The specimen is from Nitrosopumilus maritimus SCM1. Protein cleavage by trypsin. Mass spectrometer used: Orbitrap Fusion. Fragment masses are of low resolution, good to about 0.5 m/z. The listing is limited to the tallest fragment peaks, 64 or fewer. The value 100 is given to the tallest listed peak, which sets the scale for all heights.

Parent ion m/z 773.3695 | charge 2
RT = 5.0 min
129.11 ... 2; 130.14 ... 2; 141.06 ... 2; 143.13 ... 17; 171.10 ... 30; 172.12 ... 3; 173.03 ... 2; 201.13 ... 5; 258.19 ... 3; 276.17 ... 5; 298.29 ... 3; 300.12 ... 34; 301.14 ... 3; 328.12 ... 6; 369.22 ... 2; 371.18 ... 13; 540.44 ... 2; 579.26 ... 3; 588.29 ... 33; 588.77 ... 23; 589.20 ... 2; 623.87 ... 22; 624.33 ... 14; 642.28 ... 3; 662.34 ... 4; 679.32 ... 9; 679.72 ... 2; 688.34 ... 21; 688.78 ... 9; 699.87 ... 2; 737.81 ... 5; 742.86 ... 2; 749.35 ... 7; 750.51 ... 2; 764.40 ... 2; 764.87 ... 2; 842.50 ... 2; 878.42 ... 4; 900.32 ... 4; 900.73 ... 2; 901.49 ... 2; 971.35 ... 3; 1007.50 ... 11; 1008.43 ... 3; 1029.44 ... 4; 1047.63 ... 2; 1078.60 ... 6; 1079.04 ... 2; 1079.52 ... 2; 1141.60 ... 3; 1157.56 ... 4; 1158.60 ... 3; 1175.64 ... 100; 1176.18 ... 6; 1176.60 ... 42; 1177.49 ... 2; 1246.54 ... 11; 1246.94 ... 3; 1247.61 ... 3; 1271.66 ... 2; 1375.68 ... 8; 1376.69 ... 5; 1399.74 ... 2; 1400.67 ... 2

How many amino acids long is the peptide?
14 amino acid residues.

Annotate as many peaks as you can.
276.17: y2
662.34: y5
749.35: y6
878.42: y7
1007.50: y8
1078.60: y9
1175.64: y10
588.29: y10 2+
1246.54: y11
623.87: y11 2+
1375.68: y12
688.34: y12 2+
737.81: y13 2+
171.10: b2
300.12: b3
371.18: b4
1141.60: b11
1399.74: b13
129.11: y1-H2O
130.14: y1-NH3
258.19: y2-H2O
1157.56: y10-H2O
579.26: y10-H2O 2+
679.32: y12-H2O 2+
143.13: a2
750.51: y6 isotope
1008.43: y8 isotope
1376.69: y12 isotope
1400.67: b13 isotope

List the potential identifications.
#1 AVEAPAEESKEEEK | 0.99